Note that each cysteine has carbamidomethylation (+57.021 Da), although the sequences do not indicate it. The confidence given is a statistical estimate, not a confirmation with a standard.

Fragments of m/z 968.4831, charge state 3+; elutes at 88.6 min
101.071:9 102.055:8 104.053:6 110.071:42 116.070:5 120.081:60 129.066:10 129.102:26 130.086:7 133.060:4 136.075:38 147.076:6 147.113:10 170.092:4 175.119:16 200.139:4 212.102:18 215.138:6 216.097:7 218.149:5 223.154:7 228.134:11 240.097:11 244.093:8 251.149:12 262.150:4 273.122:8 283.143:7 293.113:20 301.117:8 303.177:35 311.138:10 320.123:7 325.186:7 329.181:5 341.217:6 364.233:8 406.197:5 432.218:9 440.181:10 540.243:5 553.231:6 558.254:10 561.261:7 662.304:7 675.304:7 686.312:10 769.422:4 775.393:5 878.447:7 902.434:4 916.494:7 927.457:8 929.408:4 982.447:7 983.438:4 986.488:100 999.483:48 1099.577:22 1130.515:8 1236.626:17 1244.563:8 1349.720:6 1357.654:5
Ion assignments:
- 175.119: y1 +R
- 303.177: y2 +Q
- 662.304: y5 +TEE
- 775.393: y6 +L
- 986.488: y8 +PN
- 1099.577: y9 +L
- 1236.626: y10 +H
- 1349.720: y11 +L
- 432.218: b3 +FNK[+42.0106]
- 561.261: b4 +E
- 999.483: b16-NH3(2+)
- 200.139: internal NL-CO
- 212.102: internal PN
- 215.138: internal LT
- 223.154: internal LH-CO
- 228.134: internal NL
- 251.149: internal LH
- 283.143: internal FY-CO
- 293.113: internal YE
- 311.138: internal FY
- 325.186: internal LPN
- 329.181: internal NLT
- 364.233: internal ILH
- 406.197: internal YEI
- 440.181: internal FYE
- 101.071: immonium Q
- 102.055: immonium E
- 110.071: immonium H
- 120.081: immonium F
- 136.075: immonium Y
Interpretation: FNK[+42.0106]EQQNAFYEILHLPNLTEEQR
ID confidence: 50%
Alternatives: [+42.0106]-FNKEQQNAFYEILHLPNLTEEQR (prob. 35%)
The doubt is over which residue is modified.
Protein: Immunoglobulin G-binding protein A (spa, P38507)
Residues: 274-296
Taxon: Staphylococcus aureus

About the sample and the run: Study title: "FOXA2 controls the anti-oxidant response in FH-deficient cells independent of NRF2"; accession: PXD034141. The sample analysed here came from Mus musculus. Sample details: strain: Fh1-/- clone 1 cell line; material: cells; genotype: Fh1 knockout; time: 48 hours culture; extract: RIME immunoprecipitation, on-bead tryptic digest. Protein digestion was performed with trypsin. Instrument and fragmentation method: Q Exactive HF, HCD.